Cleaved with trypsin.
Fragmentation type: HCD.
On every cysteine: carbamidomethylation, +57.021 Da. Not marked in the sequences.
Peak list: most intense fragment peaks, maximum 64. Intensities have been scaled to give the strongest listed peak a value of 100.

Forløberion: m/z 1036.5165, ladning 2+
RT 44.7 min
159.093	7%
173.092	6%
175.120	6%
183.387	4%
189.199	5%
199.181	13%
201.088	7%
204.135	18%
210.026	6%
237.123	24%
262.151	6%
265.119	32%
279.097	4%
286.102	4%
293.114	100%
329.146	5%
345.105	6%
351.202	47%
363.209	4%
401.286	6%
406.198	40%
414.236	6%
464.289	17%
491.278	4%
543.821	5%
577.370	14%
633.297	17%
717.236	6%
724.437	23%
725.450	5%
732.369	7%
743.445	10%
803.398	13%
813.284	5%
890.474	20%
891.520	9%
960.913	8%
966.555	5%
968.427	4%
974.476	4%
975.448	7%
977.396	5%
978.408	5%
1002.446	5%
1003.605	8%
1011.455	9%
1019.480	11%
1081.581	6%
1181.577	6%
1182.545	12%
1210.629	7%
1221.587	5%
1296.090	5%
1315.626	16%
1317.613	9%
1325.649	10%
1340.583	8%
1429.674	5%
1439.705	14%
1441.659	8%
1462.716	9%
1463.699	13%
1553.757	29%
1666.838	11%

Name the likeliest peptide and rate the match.
YEIINNDEDEIFLIFGK, probability 99%

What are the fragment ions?
204.135 [y2]; 265.119 [a2]; 293.114 [b2]; 351.202 [y3]; 406.198 [b3]; 464.289 [y4]; 577.370 [y5]; 724.437 [y6]; 890.474 [y15++]; 966.555 [y8]; 1081.581 [y9]; 1210.629 [y10]; 1325.649 [y11]; 1439.705 [y12]; 1553.757 [y13]; 1666.838 [y14]